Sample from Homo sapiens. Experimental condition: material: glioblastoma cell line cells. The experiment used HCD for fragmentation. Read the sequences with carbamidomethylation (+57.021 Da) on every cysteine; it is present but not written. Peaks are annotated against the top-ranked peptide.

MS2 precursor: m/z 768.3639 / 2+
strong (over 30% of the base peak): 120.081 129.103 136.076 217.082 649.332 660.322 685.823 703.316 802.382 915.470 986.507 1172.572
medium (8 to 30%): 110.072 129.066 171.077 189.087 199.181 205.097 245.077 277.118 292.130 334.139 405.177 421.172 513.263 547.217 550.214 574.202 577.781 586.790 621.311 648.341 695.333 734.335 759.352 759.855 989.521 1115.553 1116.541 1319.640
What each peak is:
y4 547.217
y5 +R 703.316
y6 +V 802.382
y7 +L 915.470
y8 +A 986.507
y9 +E 1115.553
y10 +G 1172.572
y10²⁺ 586.790
y11 +F 1319.640
y11²⁺ 660.322
b2 +TD 217.082
b4 +FG 421.172
b5 +E 550.214
b7 +AL 734.335
b12²⁺ 685.823
y2-H2O 277.118
y10-H2O²⁺ 577.781
a2 189.087
precursor-H2O²⁺ 759.352
precursor-NH3²⁺ 759.855
int. FG 205.097
int. DE 245.077
int. FGE 334.139
int. FGEA 405.177
imm(H) 110.072
imm(F) 120.081
Proposed peptides:
1. TDFGEALVRHDEF, probability 99%
Modified residues: none
From protein: Calumenin (CALU, O43852)
Protein positions: 303-315
Taxon: Homo sapiens
Order not shown by the fragments: T1-D2, H10-E12